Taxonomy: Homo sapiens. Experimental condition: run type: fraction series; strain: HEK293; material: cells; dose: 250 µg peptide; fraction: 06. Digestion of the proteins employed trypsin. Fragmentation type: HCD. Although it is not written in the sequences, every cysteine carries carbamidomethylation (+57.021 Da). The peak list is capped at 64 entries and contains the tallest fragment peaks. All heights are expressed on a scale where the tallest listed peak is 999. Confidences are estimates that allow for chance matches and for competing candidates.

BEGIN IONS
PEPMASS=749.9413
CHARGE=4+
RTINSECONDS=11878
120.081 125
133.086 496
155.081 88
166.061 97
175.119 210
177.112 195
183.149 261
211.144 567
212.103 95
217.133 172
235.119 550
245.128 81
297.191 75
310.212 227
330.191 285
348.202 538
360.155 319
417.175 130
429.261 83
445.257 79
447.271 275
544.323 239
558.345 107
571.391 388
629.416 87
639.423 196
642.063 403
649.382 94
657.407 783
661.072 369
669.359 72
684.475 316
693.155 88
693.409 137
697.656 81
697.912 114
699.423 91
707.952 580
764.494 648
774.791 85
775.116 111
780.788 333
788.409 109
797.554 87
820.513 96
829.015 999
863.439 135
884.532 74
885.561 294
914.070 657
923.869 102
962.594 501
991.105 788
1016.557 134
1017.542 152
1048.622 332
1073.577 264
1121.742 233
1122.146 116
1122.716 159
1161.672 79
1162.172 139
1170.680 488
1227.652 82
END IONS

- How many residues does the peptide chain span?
  Residue count: 27.

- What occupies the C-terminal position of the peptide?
  It is arginine (R).

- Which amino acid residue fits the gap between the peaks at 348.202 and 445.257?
  The spacing of 97.055 matches proline (P), whose residue mass is 97.053.

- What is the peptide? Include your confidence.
  IPHPLVPFDGPGLELHRPNLLLGLIIR (prob. 0.99)

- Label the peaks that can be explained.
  {"immonium F": 120.081, "internal GP": 155.081, "y1": 175.119, "a2": 183.149, "b2": 211.144, "internal PN": 212.103, "internal PF-CO": 217.133, "internal PH": 235.119, "internal PF": 245.128, "internal PLV": 310.212, "b3-H2O": 330.191, "b3": 348.202, "internal PFD": 360.155, "internal PFDG": 417.175, "b4": 445.257, "internal HPLV": 447.271, "internal PHPLV": 544.323, "y5": 571.391, "a6": 629.416, "y11^2": 639.423, "y17^3": 642.063, "b6": 657.407, "y18^3": 661.072, "internal PLVPFD": 669.359, "y6": 684.475, "y12^2": 707.952, "y13^2": 764.494, "y21^3": 780.788, "y7": 797.554, "y14^2": 829.015, "y15^2": 885.561, "y16^2": 914.070, "y17^2": 962.594, "y18^2": 991.105, "b9": 1016.557, "y19^2": 1048.622, "b10": 1073.577, "y10": 1121.742, "y20^2": 1122.146, "y21-H2O^2": 1161.672, "y21-NH3^2": 1162.172, "y21^2": 1170.680, "b12": 1227.652}

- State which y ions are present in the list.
  y1, y5, y6, y7, y10, y11, y12, y13, y14, y15, y16, y17, y18, y19, y20 and y21.

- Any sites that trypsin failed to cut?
  Count: 0.